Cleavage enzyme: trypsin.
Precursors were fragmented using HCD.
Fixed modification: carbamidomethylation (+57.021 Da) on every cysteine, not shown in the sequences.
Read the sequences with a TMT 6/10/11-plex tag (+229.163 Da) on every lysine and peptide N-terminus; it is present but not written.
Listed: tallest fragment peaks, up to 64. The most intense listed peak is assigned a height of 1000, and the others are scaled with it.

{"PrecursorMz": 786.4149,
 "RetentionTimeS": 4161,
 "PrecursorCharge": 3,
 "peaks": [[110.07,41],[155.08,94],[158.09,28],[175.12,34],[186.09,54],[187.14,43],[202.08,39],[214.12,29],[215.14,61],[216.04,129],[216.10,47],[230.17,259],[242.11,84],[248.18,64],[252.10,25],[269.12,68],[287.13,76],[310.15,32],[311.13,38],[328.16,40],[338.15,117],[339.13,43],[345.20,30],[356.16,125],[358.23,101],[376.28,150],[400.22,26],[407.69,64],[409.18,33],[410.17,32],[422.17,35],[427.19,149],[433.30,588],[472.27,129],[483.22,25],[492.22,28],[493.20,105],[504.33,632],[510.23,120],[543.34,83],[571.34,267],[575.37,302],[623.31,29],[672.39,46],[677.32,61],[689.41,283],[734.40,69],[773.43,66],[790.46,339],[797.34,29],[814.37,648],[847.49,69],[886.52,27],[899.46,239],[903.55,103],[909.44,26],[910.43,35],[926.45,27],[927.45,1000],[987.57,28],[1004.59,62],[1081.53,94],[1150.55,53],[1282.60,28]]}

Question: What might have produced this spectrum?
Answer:
#1 QNVY[Phospho]IPGSNATLTNAAGK (prob. 99%)

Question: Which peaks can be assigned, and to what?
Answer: 155.08 = internal PG | 158.09 = internal NA-CO | 186.09 = internal NA | 187.14 = internal TL-CO | 202.08 = internal SN | 214.12 = internal NV | 215.14 = internal TL | 216.04 = Y(ph) immonium | 216.10 = internal TN | 230.17 = tag ion | 242.11 = internal PGS | 269.12 = internal NAT-H2O | 287.13 = internal NAT | 356.16 = internal PGSN | 358.23 = b1 | 376.28 = y1 | 400.22 = internal NATL | 427.19 = internal PGSNA | 433.30 = y2 | 472.27 = b2 | 504.33 = y3 | 543.34 = a3 | 571.34 = b3 | 575.37 = y4 | 672.39 = y5-NH3 | 689.41 = y5 | 773.43 = y6-NH3 | 790.46 = y6 | 797.34 = b4-NH3 | 814.37 = b4 | 886.52 = y7-NH3 | 899.46 = a5 | 903.55 = y7 | 909.44 = b5-H2O | 910.43 = b5-NH3 | 927.45 = b5 | 987.57 = y8-NH3 | 1004.59 = y8 | 1081.53 = b7 | 1150.55 = b8-H2O | 1282.60 = b9

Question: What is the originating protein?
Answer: Protocadherin gamma-A1 (PCDHGA1, Q9Y5H4), residues 892 to 909; the same sequence is also encoded elsewhere (other genes: 21).

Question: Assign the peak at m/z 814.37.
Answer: For m/z 814.37, the assignment is b4: the first 4 residues (QNVY), charge 1+.

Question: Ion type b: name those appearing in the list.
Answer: b1, b2, b3, b4, b5, b7 and b9.